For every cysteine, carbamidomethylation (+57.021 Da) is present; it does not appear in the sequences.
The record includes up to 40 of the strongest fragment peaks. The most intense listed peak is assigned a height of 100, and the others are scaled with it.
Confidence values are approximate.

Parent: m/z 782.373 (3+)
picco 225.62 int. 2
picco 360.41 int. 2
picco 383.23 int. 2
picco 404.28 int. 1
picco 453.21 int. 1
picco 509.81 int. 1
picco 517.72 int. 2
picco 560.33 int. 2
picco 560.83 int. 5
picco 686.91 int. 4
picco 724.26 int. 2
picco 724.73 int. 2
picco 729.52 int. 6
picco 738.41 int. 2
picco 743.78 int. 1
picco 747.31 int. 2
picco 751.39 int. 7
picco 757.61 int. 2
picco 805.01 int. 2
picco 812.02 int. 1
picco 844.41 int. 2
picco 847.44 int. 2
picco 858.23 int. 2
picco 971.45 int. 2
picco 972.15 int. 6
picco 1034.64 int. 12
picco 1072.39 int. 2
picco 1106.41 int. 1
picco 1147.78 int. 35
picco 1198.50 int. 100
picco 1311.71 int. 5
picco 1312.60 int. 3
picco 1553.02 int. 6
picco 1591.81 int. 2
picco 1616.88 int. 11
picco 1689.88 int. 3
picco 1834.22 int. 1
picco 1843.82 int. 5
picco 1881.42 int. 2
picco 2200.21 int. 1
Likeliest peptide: ILREPDFYLPQEDPDIEAGK
ID confidence: high
PTMs: none
Theoretical neutral mass: 2344.1587 Da
Matched intensity: 74%
Cleavages seen: 6 of 19
Protein match: CO-methylating acetyl-CoA synthase (cdhC, A0A975BGZ4)
Location: 109-128
Species: Desulfonema magnum
Observed mass: 2344.097 Da
Order not shown by the fragments: I1-Y8, P10-Q11, P14-I16, E17-K20
Peak annotations:
- 1198.50: y11
- 1147.78: b9
- 1034.64: b8
- 1616.88: b13
- 751.39: b12²⁺
- 729.52: y7
- 1311.71: y12
- 686.91: b11²⁺
- 1312.60: y12 iso1
- 844.41: y8
- 404.28: y4

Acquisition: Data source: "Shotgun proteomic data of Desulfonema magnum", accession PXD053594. The specimen is from Desulfonema magnum str. Montpellier. Experimental condition: material: cells; medium: propionate; extract: whole-cell lysate, in-solution tryptic digest (shotgun). enzyme=trypsin. Measurements were performed with Bruker Daltonics amaZon series as the instrument. Fragment m/z values are accurate only to about 0.5.